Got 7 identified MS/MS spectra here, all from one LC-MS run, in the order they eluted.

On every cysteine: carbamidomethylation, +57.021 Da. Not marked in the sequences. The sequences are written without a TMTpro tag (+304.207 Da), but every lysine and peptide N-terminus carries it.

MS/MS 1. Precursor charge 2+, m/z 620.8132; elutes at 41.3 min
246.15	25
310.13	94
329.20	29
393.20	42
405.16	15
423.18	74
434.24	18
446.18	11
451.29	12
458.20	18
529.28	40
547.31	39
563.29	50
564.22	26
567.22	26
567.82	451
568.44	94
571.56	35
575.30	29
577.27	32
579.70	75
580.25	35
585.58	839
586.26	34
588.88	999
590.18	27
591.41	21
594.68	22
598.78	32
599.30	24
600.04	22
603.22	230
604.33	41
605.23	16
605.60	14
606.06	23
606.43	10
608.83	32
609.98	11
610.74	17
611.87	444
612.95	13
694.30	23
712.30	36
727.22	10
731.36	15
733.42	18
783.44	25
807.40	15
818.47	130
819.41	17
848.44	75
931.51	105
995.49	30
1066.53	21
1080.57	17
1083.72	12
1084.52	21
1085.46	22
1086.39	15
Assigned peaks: 393.20 -> y3 | 694.30 -> y6 | 547.31 -> b2 | 848.44 -> b5 | 1066.53 -> b7 | 310.13 -> y5-H2O++ | 529.28 -> b2-H2O | 586.26 -> b3-H2O | 611.87 -> p-H2O++
Ranked matches:
#1 ELGEDAM(ox)R: highly likely

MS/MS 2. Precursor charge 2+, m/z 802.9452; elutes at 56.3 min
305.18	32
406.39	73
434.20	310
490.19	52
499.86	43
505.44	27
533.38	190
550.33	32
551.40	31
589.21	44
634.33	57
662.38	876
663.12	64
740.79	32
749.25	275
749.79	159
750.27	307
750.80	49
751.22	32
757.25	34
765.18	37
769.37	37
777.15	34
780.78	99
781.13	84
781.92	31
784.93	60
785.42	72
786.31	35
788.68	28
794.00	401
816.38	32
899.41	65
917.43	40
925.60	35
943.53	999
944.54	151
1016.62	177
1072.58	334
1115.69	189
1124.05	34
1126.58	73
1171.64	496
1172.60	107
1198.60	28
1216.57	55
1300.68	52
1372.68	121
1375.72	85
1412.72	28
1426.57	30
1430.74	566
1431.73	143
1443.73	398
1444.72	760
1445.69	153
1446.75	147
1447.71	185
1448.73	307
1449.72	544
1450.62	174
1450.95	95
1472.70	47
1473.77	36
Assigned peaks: 490.19 -> y4 | 589.21 -> y5 | 943.53 -> y9 | 1072.58 -> y10 | 1171.64 -> y11 | 434.20 -> b1 | 533.38 -> b2 | 662.38 -> b3 | 816.38 -> b5 | 917.43 -> b6 | 1016.62 -> b7 | 1115.69 -> b8 | 1216.57 -> b9 | 1430.74 -> b11 | 925.60 -> y9-H2O | 899.41 -> b6-H2O | 1198.60 -> b9-H2O | 1412.72 -> b11-H2O | 406.39 -> a1 | 505.44 -> a2 | 634.33 -> a3 | 794.00 -> p-H2O++ | 944.54 -> y9 isotope | 1172.60 -> y11 isotope | 1431.73 -> b11 isotope
Ranked matches:
#1 EVEPGTVVTVDR: almost certain

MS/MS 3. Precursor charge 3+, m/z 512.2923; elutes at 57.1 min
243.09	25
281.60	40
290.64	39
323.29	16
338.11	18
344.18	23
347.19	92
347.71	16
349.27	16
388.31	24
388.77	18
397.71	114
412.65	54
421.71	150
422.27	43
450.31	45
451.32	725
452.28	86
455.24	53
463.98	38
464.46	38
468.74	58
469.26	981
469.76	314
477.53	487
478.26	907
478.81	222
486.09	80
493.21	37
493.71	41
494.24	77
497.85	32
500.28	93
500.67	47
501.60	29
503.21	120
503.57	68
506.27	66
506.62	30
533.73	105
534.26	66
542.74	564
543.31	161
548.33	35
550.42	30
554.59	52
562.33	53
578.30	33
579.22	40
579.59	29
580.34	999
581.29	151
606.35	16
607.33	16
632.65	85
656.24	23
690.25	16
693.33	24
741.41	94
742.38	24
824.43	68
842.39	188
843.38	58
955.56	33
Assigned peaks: 451.32 -> y1 | 580.34 -> y2 | 693.33 -> y3 | 347.19 -> y3++ | 397.71 -> y4++ | 741.41 -> b4 | 842.39 -> b5 | 421.71 -> b5++ | 955.56 -> b6 | 478.26 -> b6++ | 542.74 -> b7++ | 562.33 -> y2-H2O | 824.43 -> b5-H2O | 469.26 -> b6-H2O++ | 533.73 -> b7-H2O++ | 452.28 -> y1 isotope | 581.29 -> y2 isotope | 742.38 -> b4 isotope | 843.38 -> b5 isotope
Ranked matches:
#1 GSYETLEK: almost certain

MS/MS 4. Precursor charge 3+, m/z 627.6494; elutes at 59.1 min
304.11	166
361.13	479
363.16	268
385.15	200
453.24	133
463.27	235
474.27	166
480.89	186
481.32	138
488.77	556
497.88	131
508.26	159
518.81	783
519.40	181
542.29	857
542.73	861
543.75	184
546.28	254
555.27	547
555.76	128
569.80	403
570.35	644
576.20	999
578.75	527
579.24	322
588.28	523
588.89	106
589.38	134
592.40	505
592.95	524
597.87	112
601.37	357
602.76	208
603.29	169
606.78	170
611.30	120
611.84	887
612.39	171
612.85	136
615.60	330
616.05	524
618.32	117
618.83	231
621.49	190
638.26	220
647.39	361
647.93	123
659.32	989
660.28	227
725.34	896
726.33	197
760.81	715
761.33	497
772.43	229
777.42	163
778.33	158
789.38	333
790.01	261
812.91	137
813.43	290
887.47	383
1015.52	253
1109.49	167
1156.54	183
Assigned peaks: 304.11 -> y2 | 361.13 -> y3 | 474.27 -> y4 | 588.28 -> y5 | 659.32 -> y6 | 772.43 -> y7 | 887.47 -> y8 | 1156.54 -> y11 | 578.75 -> y11++ | 638.26 -> b3 | 725.34 -> b4 | 497.88 -> b7++ | 1109.49 -> b8 | 555.27 -> b8++ | 611.84 -> b9++ | 647.39 -> b10++ | 761.33 -> b12++ | 789.38 -> b13++ | 488.77 -> b7-H2O++ | 546.28 -> b8-H2O++ | 602.76 -> b9-H2O++ | 481.32 -> a2 | 660.28 -> y6 isotope | 726.33 -> b4 isotope
Ranked matches:
#1 GM(ox)ESPTADIANIGER: almost certain

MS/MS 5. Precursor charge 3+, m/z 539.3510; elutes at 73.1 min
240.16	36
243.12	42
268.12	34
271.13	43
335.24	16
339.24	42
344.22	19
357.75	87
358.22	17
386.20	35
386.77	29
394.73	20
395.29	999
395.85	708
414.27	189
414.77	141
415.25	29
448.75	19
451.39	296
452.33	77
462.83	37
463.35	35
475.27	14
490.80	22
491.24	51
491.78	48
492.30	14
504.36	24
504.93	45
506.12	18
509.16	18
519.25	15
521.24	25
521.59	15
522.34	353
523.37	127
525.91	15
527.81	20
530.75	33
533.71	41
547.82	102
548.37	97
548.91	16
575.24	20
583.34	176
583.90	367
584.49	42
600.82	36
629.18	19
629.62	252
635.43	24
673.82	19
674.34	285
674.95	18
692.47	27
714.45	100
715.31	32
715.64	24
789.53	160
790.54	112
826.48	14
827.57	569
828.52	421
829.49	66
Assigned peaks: 451.39 -> y1 | 522.34 -> y2 | 635.43 -> y3 | 692.47 -> y4 | 789.53 -> y5 | 395.29 -> y5++ | 714.45 -> b5 | 357.75 -> b5++ | 827.57 -> b6 | 414.27 -> b6++ | 462.83 -> b7++ | 547.82 -> b9++ | 583.34 -> b10++ | 504.36 -> y2-H2O | 452.33 -> y1 isotope | 523.37 -> y2 isotope | 715.31 -> b5 isotope
Ranked matches:
#1 AVPAAIPGIAK: almost certain

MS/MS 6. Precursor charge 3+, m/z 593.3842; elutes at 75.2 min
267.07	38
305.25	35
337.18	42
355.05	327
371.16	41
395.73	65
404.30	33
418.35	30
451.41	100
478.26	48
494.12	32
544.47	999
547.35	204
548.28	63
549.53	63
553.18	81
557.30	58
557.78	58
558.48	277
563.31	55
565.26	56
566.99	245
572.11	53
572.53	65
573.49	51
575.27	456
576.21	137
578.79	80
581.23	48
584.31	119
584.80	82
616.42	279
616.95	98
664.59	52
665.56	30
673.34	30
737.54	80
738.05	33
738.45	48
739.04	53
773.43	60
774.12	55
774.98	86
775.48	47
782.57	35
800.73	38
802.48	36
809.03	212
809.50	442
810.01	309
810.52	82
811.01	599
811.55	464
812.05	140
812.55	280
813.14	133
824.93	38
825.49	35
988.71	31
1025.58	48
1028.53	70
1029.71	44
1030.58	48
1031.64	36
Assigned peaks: 451.41 -> y1 | 988.71 -> y6 | 418.35 -> b1 | 547.35 -> b2 | 664.59 -> b9++ | 773.43 -> b4-NH3 | 616.42 -> y8++ or b3-H2O | 548.28 -> b2 isotope
Ranked matches:
#1 LESRPLLTIK: highly likely

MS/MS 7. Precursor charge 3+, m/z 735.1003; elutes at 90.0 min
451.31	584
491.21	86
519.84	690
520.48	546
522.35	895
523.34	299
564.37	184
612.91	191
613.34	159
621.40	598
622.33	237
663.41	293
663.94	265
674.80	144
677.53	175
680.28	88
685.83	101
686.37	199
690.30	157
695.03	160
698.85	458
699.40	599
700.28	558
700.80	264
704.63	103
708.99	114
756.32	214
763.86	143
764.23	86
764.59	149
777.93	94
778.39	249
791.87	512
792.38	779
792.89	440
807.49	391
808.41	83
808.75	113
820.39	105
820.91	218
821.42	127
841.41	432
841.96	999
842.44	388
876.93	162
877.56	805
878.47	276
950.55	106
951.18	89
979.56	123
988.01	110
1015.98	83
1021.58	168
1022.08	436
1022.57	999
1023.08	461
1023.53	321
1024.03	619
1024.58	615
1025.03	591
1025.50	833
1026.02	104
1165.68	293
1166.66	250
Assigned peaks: 451.31 -> y1 | 522.35 -> y2 | 621.40 -> y3 | 807.49 -> y4 | 979.56 -> y6 | 1165.68 -> y7 | 491.21 -> b1 | 519.84 -> b3++ | 612.91 -> b4++ | 663.41 -> b5++ | 698.85 -> b6++ | 792.38 -> b7++ | 841.96 -> b8++ | 876.93 -> b9++ | 1021.58 -> b3-NH3 | 523.34 -> y2 isotope | 622.33 -> y3 isotope | 808.41 -> y4 isotope | 1166.66 -> y7 isotope
Ranked matches:
#1 WKDWTAWVAK: almost certain

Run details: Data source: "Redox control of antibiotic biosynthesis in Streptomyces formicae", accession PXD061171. Derived from Streptomyces formicae. Sample conditions: material: whole-cell biomass; medium: SFM agar; time: 5 days growth. Proteins were cut into peptides with trypsin. These are CID spectra acquired on Orbitrap Eclipse. The fragment scans are low resolution (about ±0.5 m/z).